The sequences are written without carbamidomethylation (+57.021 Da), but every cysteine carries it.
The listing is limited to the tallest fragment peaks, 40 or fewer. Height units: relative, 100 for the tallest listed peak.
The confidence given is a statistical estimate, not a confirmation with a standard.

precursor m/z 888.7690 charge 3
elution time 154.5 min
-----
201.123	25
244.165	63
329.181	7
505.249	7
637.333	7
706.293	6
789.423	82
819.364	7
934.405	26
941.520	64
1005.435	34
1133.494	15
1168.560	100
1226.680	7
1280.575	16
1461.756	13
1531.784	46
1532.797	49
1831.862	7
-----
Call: SIQPQAAHPNIVQFQADLCQAGDR
Conf.: 0.90
Mods: only the fixed ones | Share of listed intensity explained: 59% | Bond coverage: 9 of 23 | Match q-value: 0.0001 | Taxon: Pseudomonas putida | Neutral mass: 2663.285 Da | Order not fixed by the main ion series: S1-I2, P4-H8, P9-Q13, C19-R24
Annotated peaks:
706.29,y6
819.36,y7
934.41,y8
1005.44,y9
1133.49,y10
1280.58,y11
1831.86,y16
1168.56,y21^2
201.12,b2
329.18,b3
1531.78,b14
505.25,internal PQAAH
1532.80,b14 M+1

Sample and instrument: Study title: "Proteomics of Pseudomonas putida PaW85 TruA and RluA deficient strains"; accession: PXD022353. Species of origin: Pseudomonas putida KT2440. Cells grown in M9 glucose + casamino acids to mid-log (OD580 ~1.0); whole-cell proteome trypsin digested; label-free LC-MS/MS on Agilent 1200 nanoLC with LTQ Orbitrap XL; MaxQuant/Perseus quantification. Sample conditions: strain: PaW85 (KT2440 isogenic); material: whole cells; genotype: rluA deletion; medium: M9 glucose + casamino acids; time: mid-log phase. Protease for the digest: trypsin. These spectra were measured on LTQ Orbitrap XL.